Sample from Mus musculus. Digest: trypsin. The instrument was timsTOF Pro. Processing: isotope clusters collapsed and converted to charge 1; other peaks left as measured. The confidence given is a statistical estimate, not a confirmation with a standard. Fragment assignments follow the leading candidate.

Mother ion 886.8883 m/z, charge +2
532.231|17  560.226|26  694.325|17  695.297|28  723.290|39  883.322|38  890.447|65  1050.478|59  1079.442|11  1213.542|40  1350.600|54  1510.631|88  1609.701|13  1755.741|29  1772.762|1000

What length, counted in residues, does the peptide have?
Its length is 14 residues.

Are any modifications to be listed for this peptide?
Yes; carbamidomethylation on C3 and carbamidomethylation on C6.

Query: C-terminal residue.
That is arginine (R).

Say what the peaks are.
y_6 (694.325) | y_8 +PV (890.447) | y_9 +C(cam) (1050.478) | y_10 +Y (1213.542) | y_11 +H (1350.600) | y_12 +C(cam) (1510.631) | y_13 +V (1609.701) | b_4 (560.226) | b_5 +Y (723.290) | b_6 +C(cam) (883.322) | b_8 +PV (1079.442) | a_4 (532.231) | a_5 (695.297) | precursor (1772.762)

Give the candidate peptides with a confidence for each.
YVC(cam)HYC(cam)PVGNYQGR (confident, 99%)

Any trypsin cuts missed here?
No site was missed.

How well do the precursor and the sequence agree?
By calculation the m/z is 886.8852, which means an error of +3.5 ppm.